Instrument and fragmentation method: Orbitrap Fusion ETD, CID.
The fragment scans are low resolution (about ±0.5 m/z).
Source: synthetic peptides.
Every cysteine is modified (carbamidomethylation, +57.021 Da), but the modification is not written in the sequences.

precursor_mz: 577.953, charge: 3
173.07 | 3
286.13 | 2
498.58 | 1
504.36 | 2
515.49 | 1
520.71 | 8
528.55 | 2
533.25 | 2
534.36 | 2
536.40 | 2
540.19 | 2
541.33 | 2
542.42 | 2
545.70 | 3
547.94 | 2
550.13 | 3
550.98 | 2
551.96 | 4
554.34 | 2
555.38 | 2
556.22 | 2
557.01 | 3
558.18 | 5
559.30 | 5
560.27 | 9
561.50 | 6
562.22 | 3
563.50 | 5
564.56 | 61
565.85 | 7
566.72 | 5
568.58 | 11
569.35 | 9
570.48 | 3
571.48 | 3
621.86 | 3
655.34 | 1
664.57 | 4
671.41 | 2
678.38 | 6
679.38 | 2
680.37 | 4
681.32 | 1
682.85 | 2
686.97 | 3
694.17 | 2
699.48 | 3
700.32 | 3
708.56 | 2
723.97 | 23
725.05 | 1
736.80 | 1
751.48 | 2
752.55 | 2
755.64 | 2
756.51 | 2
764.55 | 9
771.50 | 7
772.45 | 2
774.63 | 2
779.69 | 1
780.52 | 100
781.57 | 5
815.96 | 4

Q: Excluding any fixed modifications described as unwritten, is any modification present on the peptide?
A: No modification to report.

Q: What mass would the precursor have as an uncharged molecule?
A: That works out to 1730.837 Da: (m/z − 1.00728) × 3.

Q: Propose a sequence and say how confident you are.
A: TALSNSPHSRYLAEW, probability 99%

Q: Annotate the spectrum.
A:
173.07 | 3 b2
286.13 | 2 n/a
498.58 | 1 n/a
504.36 | 2 n/a
515.49 | 1 n/a
520.71 | 8 y13^3+
528.55 | 2 n/a
533.25 | 2 n/a
534.36 | 2 n/a
536.40 | 2 n/a
540.19 | 2 n/a
541.33 | 2 n/a
542.42 | 2 n/a
545.70 | 3 n/a
547.94 | 2 n/a
550.13 | 3 n/a
550.98 | 2 n/a
551.96 | 4 n/a
554.34 | 2 n/a
555.38 | 2 n/a
556.22 | 2 n/a
557.01 | 3 n/a
558.18 | 5 n/a
559.30 | 5 n/a
560.27 | 9 n/a
561.50 | 6 n/a
562.22 | 3 n/a
563.50 | 5 n/a
564.56 | 61 n/a
565.85 | 7 n/a
566.72 | 5 n/a
568.58 | 11 n/a
569.35 | 9 n/a
570.48 | 3 n/a
571.48 | 3 n/a
621.86 | 3 n/a
655.34 | 1 n/a
664.57 | 4 b12^2+
671.41 | 2 n/a
678.38 | 6 n/a
679.38 | 2 n/a
680.37 | 4 y11^2+
681.32 | 1 n/a
682.85 | 2 n/a
686.97 | 3 n/a
694.17 | 2 n/a
699.48 | 3 n/a
700.32 | 3 n/a
708.56 | 2 n/a
723.97 | 23 y12^2+
725.05 | 1 n/a
736.80 | 1 n/a
751.48 | 2 n/a
752.55 | 2 n/a
755.64 | 2 n/a
756.51 | 2 n/a
764.55 | 9 b14^2+
771.50 | 7 n/a
772.45 | 2 n/a
774.63 | 2 n/a
779.69 | 1 n/a
780.52 | 100 y13^2+
781.57 | 5 n/a
815.96 | 4 y14^2+

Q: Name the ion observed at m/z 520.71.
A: You are looking at y13^3+ at m/z 520.71, which corresponds to the last 13 residues (LSNSPHSRYLAEW), charge 3+.

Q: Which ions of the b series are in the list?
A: b2, b12 and b14.

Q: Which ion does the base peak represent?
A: For m/z 780.52, the assignment is y13^2+: the last 13 residues (LSNSPHSRYLAEW), charge 2+.